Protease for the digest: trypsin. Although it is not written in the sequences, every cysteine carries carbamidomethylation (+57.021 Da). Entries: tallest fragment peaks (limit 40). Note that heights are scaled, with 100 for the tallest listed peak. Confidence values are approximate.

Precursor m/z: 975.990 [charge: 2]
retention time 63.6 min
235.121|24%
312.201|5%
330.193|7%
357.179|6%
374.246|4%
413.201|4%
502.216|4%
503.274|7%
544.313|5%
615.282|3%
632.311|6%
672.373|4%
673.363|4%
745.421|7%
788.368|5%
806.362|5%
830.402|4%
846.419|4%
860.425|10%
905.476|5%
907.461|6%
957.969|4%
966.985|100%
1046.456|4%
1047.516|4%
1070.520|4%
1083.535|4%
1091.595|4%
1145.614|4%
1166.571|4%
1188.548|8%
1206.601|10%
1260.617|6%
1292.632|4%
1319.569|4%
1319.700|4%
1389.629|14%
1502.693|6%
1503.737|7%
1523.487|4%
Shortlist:
1. HPLTIEDVWDIEENLK	99%
Formula: C88H135N21O29 | Backbone bonds with an ion: 13 of 15 | Precursor neutral mass: 1949.965 Da | Residues the ladder does not order: L3-T4, L15-K16
Interpreted peaks:
ion	m/z
b2	235.121
b3-H2O	330.193
internal-ENL	357.179
y3	374.246
y4	503.274
b5-H2O	544.313
y5-NH3	615.282
y5	632.311
b6-H2O	673.363
y6	745.421
b7-H2O	788.368
b14 2+	846.419
y7	860.425
b8	905.476
y15 2+	907.461
precursor-H2O 2+	966.985
b9	1091.595
y9	1145.614
b10-H2O	1188.548
b10	1206.601
y10	1260.617
b11	1319.700
y11	1389.629
y12	1502.693